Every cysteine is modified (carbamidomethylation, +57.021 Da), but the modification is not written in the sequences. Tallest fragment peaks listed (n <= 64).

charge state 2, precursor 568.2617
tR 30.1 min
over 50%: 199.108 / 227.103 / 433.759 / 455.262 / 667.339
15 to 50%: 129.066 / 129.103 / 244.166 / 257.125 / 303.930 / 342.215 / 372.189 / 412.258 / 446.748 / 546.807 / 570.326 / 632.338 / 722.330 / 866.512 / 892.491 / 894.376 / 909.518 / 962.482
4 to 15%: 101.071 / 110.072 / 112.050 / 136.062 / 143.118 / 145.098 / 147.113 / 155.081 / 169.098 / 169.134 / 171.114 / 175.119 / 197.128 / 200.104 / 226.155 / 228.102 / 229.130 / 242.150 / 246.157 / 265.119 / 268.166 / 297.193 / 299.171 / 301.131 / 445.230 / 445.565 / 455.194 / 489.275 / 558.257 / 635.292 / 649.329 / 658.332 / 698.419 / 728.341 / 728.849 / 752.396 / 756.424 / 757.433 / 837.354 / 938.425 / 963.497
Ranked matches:
1) AGIGDSGCTAAR | 0.90
Modifications: only the fixed ones; Molecular formula: C43H74N16O18S; Calculated mass: 1134.5088 Da; Precursor mass error: +0.1 ppm; Share of listed intensity explained: 13%; Protein match: Immunity-related GTPase family Q protein (Irgq, Q8VIM9); Residues: 363-374; Measured neutral mass: 1134.509 Da; Order taken from the database: A1-G2, C8-A10
Peak identities:
- y1, 175.119
- y2, 246.157
- y6, 635.292
- y7, 722.330
- y8, 837.354
- y9, 894.376
- b2, 129.066
- b3, 242.150
- b4, 299.171
- b7, 558.257
- y2-NH3, 229.130
- a2, 101.071

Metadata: Species: Mus musculus. Conditions of this sample: genotype: wild type; health: healthy. Proteins were proteolysed with trypsin. MS/MS on Q Exactive HF-X, fragmentation by HCD.